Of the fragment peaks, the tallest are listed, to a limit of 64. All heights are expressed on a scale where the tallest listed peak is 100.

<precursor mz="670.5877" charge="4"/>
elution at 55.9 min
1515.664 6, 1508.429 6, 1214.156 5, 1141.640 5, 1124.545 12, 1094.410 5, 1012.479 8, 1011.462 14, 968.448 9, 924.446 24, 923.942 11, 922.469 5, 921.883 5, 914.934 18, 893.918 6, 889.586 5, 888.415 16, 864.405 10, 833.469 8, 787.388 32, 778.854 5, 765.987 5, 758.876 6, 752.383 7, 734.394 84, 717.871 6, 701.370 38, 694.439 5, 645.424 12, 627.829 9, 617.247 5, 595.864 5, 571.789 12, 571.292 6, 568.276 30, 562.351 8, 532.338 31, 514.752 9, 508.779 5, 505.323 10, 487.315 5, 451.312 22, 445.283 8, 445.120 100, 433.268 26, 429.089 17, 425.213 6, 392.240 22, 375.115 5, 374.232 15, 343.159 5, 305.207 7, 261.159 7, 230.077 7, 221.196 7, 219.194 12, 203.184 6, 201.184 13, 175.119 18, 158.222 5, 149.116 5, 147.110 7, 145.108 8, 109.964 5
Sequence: (itraq8)-SLGGDVASDGDFLIFEGNRYSR (prob. 99%)
Mods: an iTRAQ 8-plex tag on the N-terminus
Calculated monoisotopic mass: 2678.3243 Da
Precursor error: -1.0 ppm
Bond coverage: 15 of 21
Precursor neutral mass: 2678.322 Da
Stretches of unproven order: G4-D5, S8-D9, F15-E16, G17-R19, Y20-S21
Fragment assignments: 175.119 (y1) | 230.077 (internal GGD) | 261.159 (internal FL) | 343.159 (internal LGGD) | 375.115 (internal SDGD) | 392.240 (b1) | 425.213 (y3) | 487.315 (b2-H2O) | 505.323 (b2) | 514.752 (y8++) | 562.351 (b3) | 571.292 (y9++) | 627.829 (y10++) | 701.370 (y11++) | 734.394 (b5) | 752.383 (y6) | 758.876 (y12++) | 778.854 (y13-NH3++) | 787.388 (y13++) | 833.469 (b6) | 864.405 (y7-NH3) | 888.415 (y15++) | 914.934 (y16-H2O++) | 923.942 (y16++) | 1011.462 (y8-NH3) | 1012.479 (y8-NH3 M+1) | 1124.545 (y9-NH3)

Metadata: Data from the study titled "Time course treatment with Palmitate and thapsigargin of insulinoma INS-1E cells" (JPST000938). Derived from Rattus rattus. Sample details: material: INS-1E insulinoma cells; strain: INS-1E. Proteins were subjected to digestion with trypsin. Fragmentation by HCD; spectra measured on LTQ Orbitrap Velos.